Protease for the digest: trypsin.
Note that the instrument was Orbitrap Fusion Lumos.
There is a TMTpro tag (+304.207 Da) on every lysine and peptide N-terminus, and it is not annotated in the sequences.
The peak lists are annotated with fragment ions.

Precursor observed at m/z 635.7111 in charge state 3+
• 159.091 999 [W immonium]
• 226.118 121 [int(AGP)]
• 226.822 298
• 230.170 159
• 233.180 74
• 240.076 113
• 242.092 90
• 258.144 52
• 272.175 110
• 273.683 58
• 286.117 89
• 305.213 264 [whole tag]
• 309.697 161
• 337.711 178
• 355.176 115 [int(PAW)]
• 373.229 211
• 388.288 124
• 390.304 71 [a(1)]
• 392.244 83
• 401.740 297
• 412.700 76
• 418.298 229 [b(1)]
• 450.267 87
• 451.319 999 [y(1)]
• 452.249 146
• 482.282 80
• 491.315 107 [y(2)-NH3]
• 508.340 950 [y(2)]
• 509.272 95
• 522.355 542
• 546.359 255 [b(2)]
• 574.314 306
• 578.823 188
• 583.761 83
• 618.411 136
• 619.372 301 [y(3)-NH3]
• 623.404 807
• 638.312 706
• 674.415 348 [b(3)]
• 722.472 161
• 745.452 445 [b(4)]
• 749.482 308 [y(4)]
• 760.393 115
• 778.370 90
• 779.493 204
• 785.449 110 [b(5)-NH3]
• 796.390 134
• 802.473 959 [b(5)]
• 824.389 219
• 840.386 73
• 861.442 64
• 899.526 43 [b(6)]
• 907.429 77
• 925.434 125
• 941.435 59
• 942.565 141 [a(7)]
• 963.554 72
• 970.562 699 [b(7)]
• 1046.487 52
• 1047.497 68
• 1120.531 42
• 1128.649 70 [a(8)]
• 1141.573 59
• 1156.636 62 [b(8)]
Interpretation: LQQAGPAWIQGK 99%
Molecular formula: C75[13C]14H143N19[15N]4O22
Mass error: -0.8 ppm
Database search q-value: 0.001
Residues the ladder does not order: I9-Q10